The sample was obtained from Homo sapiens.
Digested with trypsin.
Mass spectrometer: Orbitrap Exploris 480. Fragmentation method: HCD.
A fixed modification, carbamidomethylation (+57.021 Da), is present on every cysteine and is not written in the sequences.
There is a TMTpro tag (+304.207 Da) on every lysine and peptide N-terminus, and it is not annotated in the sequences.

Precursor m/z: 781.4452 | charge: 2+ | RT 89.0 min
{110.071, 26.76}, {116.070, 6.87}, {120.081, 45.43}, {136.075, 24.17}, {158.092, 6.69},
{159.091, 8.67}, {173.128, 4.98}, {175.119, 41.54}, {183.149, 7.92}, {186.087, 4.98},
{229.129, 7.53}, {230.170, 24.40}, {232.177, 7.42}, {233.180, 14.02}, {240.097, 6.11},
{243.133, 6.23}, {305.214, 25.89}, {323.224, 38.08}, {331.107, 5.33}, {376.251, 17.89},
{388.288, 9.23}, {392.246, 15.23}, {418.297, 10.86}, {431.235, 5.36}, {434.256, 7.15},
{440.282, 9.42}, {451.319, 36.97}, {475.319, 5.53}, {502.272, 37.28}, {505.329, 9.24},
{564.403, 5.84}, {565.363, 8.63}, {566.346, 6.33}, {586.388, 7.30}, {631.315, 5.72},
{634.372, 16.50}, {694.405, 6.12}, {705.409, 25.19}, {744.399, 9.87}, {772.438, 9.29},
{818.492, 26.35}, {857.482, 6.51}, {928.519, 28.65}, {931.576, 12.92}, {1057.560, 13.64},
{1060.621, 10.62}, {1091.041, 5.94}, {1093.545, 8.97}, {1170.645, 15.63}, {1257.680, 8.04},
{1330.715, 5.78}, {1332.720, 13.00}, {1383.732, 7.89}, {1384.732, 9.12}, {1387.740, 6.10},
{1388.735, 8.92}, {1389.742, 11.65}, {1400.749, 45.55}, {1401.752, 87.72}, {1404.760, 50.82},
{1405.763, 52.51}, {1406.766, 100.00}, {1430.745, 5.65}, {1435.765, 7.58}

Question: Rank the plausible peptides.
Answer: SIEALLEAGQAR (99%)

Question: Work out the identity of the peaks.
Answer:
- y1-17, 158.092
- y1, 175.119
- y2-17, 229.129
- intact tag, 305.214
- b1, 392.246
- y4, 431.235
- y5, 502.272
- b2, 505.329
- y6, 631.315
- b3, 634.372
- b4, 705.409
- y7, 744.399
- precursor-18^2, 772.438
- b5, 818.492
- y8, 857.482
- y9, 928.519
- b6, 931.576
- y10, 1057.560
- b7, 1060.621
- y11, 1170.645